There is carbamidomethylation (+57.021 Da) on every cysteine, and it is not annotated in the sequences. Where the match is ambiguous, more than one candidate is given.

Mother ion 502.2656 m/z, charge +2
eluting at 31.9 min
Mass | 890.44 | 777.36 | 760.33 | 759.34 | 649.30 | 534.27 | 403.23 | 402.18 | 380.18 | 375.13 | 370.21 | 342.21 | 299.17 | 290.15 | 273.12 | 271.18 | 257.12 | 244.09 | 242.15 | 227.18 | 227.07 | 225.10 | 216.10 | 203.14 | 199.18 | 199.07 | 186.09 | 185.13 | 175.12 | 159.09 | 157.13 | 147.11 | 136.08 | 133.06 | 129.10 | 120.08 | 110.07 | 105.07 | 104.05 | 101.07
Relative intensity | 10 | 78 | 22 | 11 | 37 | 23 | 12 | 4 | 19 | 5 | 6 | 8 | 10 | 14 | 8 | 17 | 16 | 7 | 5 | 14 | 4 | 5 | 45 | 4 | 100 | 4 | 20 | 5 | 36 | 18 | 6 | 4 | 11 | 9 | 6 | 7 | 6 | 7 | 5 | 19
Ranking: {"LIQDMIDR": 0.99}
Elemental formula: C42H74N12O14S
Share of listed intensity explained: 73%
Bond coverage: 7 of 7
Residues the ladder does not order: none
Ions assigned:
y1 175.12
y2 290.15
y3 403.23
y4 534.27
y5 649.30
y6 777.36
y7 890.44
b2 227.18
y2-NH3 273.12
y6-H2O 759.34
y6-NH3 760.33
y6-H2O^2+ 380.18
a2 199.18
internal QD-CO 216.10
internal IQ 242.15
internal QD 244.09
internal QDM 375.13
imm(Q) 101.07
imm(M) 104.05

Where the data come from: The digestion used trypsin. Recorded with HCD fragmentation (instrument: Q Exactive HF).